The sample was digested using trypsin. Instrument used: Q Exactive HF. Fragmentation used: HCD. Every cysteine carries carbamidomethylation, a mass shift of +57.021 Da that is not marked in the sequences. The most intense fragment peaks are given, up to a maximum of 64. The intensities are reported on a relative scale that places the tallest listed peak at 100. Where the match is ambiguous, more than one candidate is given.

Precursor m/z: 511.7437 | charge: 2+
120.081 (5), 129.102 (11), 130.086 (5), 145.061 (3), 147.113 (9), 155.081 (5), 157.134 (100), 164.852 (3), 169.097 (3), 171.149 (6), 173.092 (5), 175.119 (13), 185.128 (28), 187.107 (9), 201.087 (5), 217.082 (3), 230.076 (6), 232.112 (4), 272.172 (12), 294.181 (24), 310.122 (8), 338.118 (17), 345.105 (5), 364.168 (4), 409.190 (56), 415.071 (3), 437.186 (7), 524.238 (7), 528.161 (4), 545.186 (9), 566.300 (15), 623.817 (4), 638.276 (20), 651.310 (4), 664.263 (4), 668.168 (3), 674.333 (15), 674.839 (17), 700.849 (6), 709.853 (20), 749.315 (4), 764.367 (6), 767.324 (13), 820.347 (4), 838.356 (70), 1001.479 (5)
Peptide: AIAENDDFK (prob. 0.99)
Calculated monoisotopic mass: 1021.4716 Da; Error: +1.2 ppm; Cleavages seen: 6 of 8; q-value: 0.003; Precursor neutral mass: 1021.473 Da
Ion assignments: 157.134 = a2, 838.356 = y7, 185.128 = b2, 294.181 = y2, 638.276 = y5, 767.324 = y6, 129.102 = y1-H2O, 147.113 = y1, 524.238 = y4, 230.076 = internal ND, 130.086 = y1-NH3, 201.087 = internal AE, 173.092 = internal AE-CO, 345.105 = internal NDD, 120.081 = imm(F), 749.315 = y6-H2O, 820.347 = y7-H2O